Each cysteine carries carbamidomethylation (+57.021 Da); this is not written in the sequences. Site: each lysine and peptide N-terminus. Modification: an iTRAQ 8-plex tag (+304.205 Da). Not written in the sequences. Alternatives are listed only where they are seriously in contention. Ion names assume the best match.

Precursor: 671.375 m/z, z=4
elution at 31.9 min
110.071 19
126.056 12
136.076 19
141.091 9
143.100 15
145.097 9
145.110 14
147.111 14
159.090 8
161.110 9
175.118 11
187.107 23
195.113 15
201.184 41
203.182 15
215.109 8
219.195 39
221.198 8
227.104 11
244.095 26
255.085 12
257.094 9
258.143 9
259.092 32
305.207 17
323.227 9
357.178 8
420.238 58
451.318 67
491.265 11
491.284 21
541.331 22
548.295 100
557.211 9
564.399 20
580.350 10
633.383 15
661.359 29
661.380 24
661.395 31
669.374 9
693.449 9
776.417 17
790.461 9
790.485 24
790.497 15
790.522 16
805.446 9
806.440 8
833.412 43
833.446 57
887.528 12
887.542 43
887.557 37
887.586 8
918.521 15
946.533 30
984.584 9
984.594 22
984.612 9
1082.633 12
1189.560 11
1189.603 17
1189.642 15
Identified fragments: 451.318 (y1), 564.399 (y2), 693.449 (y3), 790.497 (y4), 887.557 (y5), 984.612 (y6), 541.331 (y7(2+)), 633.383 (y9(2+)), 420.238 (b1), 491.284 (b2), 548.295 (b3), 661.380 (b4), 776.417 (b5), 833.446 (b6), 946.533 (b7), 1189.603 (b9), 918.521 (a7), 195.113 (internal PP), 227.104 (internal PE), 244.095 (internal QD), 357.178 (internal IQD)
Suggested sequence: DAGIN(deam)GIQDVEALPPPPEIK
Certainty: near certain
Theoretical neutral mass: 2681.4737 Da
Cleavages seen: 16 of 19
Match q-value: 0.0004
Measured neutral mass: 2681.471 Da
Order taken from the database: Q8-D9, V10-E11, A12-L13

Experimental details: Species of origin: Arachis hypogaea. Experimental condition: run type: fraction series; material: shell; extract: high-pH reversed-phase peptide fraction; itraq channels: mixed treatment conditions. Protein cleavage by trypsin. Instrument used: TripleTOF 5600.